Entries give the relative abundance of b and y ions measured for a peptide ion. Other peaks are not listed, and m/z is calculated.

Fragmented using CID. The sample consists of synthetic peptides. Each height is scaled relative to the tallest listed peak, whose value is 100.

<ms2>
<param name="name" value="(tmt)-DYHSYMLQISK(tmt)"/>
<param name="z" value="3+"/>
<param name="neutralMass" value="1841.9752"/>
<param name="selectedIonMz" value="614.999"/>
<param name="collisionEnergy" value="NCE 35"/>
<moz>288.700 323.163 345.197 352.729 366.679 376.276 409.271 448.211 463.308 474.791 508.260 513.731 556.323 570.273 576.392 599.839 634.303 645.319 668.368 690.845 704.450 732.351 734.361 749.900 817.534 895.415 948.575 1026.455 1139.539</moz>
<RelativeIntensity>1 1 3 2 4 21 2 19 76 2 1 48 8 45 37 10 100 5 1 75 26 4 16 2 9 3 2 4 4</RelativeIntensity>
<label>"y3^2" "b3^2" "b1" "y4^2" "b4^2" "y1" "y5^2" "b5^2" "y2" "y6^2" "b2" "b6^2" "y7^2" "b7^2" "y3" "y8^2" "b8^2" "b3" "y9^2" "b9^2" "y4" "b4" "b10^2" "y10^2" "y5" "b5" "y6" "b6" "b7"</label>
</ms2>

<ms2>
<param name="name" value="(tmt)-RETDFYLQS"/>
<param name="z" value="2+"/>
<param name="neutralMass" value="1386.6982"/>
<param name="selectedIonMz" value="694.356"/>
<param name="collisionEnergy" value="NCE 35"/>
<moz>234.108 347.193 366.198 386.271 439.732 515.314 521.264 577.806 616.362 641.835 657.324 731.389 878.457 1041.520 1154.604</moz>
<RelativeIntensity>2 1 12 2 4 4 17 35 2 100 4 23 4 9 13</RelativeIntensity>
<label>"y2" "y3" "b4^2" "b1" "b5^2" "b2" "b6^2" "b7^2" "b3" "b8^2" "y5" "b4" "b5" "b6" "b7"</label>
</ms2>

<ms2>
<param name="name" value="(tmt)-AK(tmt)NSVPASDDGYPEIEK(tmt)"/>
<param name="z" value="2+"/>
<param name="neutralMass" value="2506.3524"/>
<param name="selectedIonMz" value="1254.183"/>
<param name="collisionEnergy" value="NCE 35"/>
<moz>376.276 505.318 618.402 658.465 722.396 772.508 832.438 844.498 859.540 945.486 958.609 1002.028 1007.561 1055.661 1064.583 1066.549 1104.083 1126.698 1179.609 1213.730 1294.636 1328.757 1381.668 1443.784 1452.706 1500.806 1549.758 1648.827 1663.869 1735.859 1849.902 1889.964</moz>
<RelativeIntensity>5 7 11 5 2 7 3 36 15 3 56 1 3 2 100 13 7 7 40 7 4 44 7 92 2 2 55 4 25 4 4 7</RelativeIntensity>
<label>"y1" "y2" "y3" "b2" "b10^2" "b3" "b12^2" "y5" "b4" "b14^2" "b5" "b15^2" "y6" "b6" "y7" "b16^2" "y16^2" "b7" "y8" "b8" "y9" "b9" "y10" "b10" "y11" "b11" "y12" "y13" "b12" "y14" "y15" "b14"</label>
</ms2>

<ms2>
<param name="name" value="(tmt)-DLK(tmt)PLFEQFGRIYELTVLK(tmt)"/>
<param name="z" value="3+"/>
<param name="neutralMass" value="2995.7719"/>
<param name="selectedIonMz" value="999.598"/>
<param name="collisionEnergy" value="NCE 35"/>
<moz>345.197 376.276 458.281 489.360 513.342 586.876 588.428 682.429 689.476 710.940 715.426 784.474 788.961 802.560 815.539 817.471 848.503 895.522 912.592 931.603 952.064 986.559 1025.676 1033.596 1043.101 1091.627 1094.666 1098.117 1154.659 1172.744 1205.183 1207.750 1254.717 1270.256 1301.787 1311.259 1326.798 1420.873 1429.846 1825.042</moz>
<RelativeIntensity>4 20 4 8 2 2 6 4 10 2 4 4 8 20 20 4 32 14 4 8 6 4 6 4 4 54 10 30 8 2 14 8 20 4 14 12 10 100 2 2</RelativeIntensity>
<label>"b1" "y1" "b2" "y2" "b5^2" "b6^2" "y3" "y9^2" "y4" "y10^2" "b8^2" "y11^2" "b9^2" "y5" "b3" "b10^2" "y12^2" "b11^2" "b4" "y6" "b12^2" "y14^2" "b5" "b13^2" "y15^2" "y16^2" "y7" "b14^2" "b15^2" "b6" "b16^2" "y8" "b17^2" "y17^2" "b7" "b18^2" "y18^2" "y10" "b8" "y13"</label>
</ms2>

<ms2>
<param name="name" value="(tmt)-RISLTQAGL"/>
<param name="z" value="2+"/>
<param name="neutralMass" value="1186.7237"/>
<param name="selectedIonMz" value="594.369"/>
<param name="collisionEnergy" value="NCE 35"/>
<moz>189.123 260.160 350.239 386.271 388.219 400.763 464.793 489.267 499.355 500.311 528.822 586.387 699.471 800.519 802.467 928.578 999.615 1056.636</moz>
<RelativeIntensity>3 2 1 7 2 6 45 2 5 53 100 27 8 7 1 14 4 3</RelativeIntensity>
<label>"y2" "y3" "b4^2" "b1" "y4" "b5^2" "b6^2" "y5" "b2" "b7^2" "b8^2" "b3" "b4" "b5" "y8" "b6" "b7" "b8"</label>
</ms2>